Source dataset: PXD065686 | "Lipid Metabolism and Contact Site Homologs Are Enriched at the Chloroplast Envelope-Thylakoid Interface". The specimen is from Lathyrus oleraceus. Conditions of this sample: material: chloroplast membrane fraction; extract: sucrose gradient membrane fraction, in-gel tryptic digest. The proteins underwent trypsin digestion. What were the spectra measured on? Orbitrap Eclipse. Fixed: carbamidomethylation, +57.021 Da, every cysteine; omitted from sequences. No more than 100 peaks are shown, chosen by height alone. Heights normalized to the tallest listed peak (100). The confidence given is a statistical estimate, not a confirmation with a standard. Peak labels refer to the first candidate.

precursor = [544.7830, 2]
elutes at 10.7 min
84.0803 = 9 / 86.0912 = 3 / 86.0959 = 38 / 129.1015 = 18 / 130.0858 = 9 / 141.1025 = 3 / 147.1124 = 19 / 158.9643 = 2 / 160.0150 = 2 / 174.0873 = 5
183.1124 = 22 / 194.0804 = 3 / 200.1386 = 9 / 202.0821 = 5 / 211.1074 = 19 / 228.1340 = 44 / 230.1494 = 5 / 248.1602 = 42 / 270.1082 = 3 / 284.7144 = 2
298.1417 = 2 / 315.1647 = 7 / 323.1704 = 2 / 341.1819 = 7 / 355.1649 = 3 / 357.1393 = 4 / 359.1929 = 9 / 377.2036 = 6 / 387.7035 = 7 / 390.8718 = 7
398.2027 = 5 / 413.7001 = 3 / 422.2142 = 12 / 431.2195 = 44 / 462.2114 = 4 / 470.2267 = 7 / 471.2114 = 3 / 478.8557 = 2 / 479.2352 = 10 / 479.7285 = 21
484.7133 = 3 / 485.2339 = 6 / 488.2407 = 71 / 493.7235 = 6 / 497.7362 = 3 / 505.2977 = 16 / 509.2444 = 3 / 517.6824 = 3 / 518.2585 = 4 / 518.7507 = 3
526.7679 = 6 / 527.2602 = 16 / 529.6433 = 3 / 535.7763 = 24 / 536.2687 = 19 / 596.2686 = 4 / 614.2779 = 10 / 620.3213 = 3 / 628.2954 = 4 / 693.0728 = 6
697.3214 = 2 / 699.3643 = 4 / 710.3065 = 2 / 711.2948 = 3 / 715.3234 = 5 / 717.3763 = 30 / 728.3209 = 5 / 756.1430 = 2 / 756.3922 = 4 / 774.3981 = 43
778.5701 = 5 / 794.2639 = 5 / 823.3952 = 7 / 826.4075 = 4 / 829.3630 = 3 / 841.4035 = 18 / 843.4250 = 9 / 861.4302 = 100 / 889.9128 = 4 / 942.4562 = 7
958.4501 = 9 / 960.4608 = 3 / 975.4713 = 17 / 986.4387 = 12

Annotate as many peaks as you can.
y1 +K (147.1124), y2 +T (248.1602), y3 +E (377.2036), y4 +K (505.2977), y5 +D (620.3213), y6 +P (717.3763), y6(2+) (359.1929), y7 +G (774.3981), y7(2+) (387.7035), y8 +S (861.4302), y8(2+) (431.2195), y9 +N (975.4713), y9(2+) (488.2407), b2 +LN (228.1340), b3 +S (315.1647), b8 (841.4035), b9 +T (942.4562), y1-H2O (129.1015), y1-NH3 (130.0858), y2-H2O (230.1494), y6-H2O (699.3643), y7-H2O (756.3922), y8-H2O (843.4250), y8-H2O(2+) (422.2142), y9-NH3 (958.4501), y9-H2O(2+) (479.2352), y9-NH3(2+) (479.7285), b2-NH3 (211.1074), b3-NH3 (298.1417), b4-NH3 (355.1649), b8-H2O (823.3952), a2 (200.1386), p-H2O(2+) (535.7763), p-NH3(2+) (536.2687), NS-CO internal (174.0873), NS internal (202.0821), GPD internal (270.1082), PDK internal (341.1819), SGPD internal (357.1393), GPDK internal (398.2027), PDKE internal (470.2267), immonium K-NH3 (84.0803), immonium L/I (86.0959)

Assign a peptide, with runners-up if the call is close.
* LNSGPDKETK (99%)

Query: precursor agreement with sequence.
+0.5 ppm, based on a calculated m/z of 544.7828.